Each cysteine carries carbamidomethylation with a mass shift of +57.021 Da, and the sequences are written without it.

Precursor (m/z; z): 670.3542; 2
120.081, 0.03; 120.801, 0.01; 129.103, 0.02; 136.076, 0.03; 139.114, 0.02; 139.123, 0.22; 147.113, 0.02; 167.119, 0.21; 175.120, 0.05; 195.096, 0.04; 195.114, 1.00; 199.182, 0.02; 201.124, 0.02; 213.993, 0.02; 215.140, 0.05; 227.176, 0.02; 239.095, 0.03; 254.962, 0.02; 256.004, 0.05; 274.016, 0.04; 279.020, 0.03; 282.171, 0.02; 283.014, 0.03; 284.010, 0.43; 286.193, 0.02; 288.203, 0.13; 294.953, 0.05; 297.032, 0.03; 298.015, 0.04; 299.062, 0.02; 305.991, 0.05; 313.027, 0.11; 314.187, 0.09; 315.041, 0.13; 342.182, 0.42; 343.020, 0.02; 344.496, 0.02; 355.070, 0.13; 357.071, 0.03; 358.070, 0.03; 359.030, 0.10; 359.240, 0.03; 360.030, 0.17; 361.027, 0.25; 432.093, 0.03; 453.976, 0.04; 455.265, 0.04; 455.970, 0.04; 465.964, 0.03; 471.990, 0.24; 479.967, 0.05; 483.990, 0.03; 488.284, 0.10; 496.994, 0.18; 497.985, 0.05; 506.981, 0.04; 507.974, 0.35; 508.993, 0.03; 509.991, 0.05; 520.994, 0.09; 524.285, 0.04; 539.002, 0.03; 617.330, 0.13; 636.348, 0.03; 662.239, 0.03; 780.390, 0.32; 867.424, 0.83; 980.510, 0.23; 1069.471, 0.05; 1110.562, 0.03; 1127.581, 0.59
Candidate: [+42.0106]-IGFLSYEEALR (confidence 0.99)
Mods: acetylation on the N-terminus | Mass error: +8.9 ppm | Share of listed intensity explained: 50% | Organism: Homo sapiens | Measured neutral mass: 1338.694 Da | Stretches of unproven order: I1-G2
Peak annotations: Imm-F at 120.081, Imm-Y at 136.076, y1+ at 175.120, b2-H2O+ at 195.114, LS internal at 201.124, y2+ at 288.203, b3-H2O+ at 342.182, y3+ at 359.240, b4-H2O+ at 455.265, y4+ at 488.284, y5+ at 617.330, y6+ at 780.390, y7+ at 867.424, y8+ at 980.510, y9-NH3+ at 1110.562, y9+ at 1127.581

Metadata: Biological source: Homo sapiens. Digestion was done with trypsin. Precursors were fragmented using HCD.